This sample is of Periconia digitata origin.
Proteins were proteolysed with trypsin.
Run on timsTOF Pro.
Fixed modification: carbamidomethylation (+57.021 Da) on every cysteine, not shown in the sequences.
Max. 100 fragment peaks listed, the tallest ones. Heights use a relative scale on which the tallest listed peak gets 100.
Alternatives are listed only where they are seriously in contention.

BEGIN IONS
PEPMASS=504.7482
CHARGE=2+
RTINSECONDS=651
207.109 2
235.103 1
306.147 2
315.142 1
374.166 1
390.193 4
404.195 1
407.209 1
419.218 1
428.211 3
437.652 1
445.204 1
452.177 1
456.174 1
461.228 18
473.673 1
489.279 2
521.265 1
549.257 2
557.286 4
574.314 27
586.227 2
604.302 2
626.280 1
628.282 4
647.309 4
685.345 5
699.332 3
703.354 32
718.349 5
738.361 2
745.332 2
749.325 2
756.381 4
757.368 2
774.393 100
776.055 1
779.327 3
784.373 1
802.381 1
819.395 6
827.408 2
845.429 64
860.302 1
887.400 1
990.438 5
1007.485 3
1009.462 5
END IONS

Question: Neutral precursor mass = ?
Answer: 1007.482 Da, where the mass equals 2 times (m/z − 1.00728).

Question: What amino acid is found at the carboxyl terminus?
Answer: It is lysine (K).

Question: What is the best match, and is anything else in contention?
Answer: YAAEIANEK - 99%

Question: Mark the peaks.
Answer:
390.193 → y3
461.228 → y4
574.314 → y5
703.354 → y6
774.393 → y7
845.429 → y8
235.103 → b2
306.147 → b3
557.286 → y5-NH3
685.345 → y6-H2O
756.381 → y7-H2O
757.368 → y7-NH3
827.408 → y8-H2O
207.109 → a2
428.211 → internal EIAN

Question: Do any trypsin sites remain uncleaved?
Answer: None were missed.

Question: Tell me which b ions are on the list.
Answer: b2 and b3.